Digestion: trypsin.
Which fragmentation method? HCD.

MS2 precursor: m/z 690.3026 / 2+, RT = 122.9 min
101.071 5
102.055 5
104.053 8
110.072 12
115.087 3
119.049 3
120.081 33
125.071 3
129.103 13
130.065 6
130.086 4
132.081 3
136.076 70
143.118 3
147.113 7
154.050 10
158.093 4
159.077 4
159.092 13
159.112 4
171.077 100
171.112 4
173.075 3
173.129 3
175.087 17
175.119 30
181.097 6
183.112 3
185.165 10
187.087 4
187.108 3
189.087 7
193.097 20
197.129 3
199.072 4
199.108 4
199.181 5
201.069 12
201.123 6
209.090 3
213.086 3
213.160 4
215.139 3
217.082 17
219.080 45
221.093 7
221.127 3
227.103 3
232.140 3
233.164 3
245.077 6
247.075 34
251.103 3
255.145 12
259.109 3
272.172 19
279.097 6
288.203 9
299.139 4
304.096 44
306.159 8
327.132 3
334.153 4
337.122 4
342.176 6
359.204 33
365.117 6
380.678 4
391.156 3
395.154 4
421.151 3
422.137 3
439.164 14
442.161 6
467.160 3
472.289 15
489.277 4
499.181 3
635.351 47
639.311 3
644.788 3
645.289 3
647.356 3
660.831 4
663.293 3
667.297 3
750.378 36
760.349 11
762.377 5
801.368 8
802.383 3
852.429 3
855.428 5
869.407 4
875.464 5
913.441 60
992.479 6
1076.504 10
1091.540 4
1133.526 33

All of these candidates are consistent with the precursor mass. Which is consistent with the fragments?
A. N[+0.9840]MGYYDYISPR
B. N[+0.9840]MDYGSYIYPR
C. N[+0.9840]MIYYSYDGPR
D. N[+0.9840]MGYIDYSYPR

Answer: A

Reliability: 0.99
Labelled peaks: 175.119 is y1, 272.172 is y2, 359.204 is y3, 472.289 is y4, 635.351 is y5, 750.378 is y6, 913.441 is y7, 1076.504 is y8, 1133.526 is y9, 247.075 is b2, 304.096 is b3, 467.160 is b4, 158.093 is y1-17, 255.145 is y2-17, 342.176 is y3-17, 219.080 is a2, 439.164 is a4, 173.129 is int. IS-28, 183.112 is int. IS-18, 193.097 is int. GY-28, 201.123 is int. IS, 221.093 is int. GY, 251.103 is int. YD-28, 279.097 is int. YD, 299.139 is int. YY-28, 327.132 is int. YY, 442.161 is int. YYD, 499.181 is int. GYYD, 104.053 is Imm-M, 136.076 is Imm-Y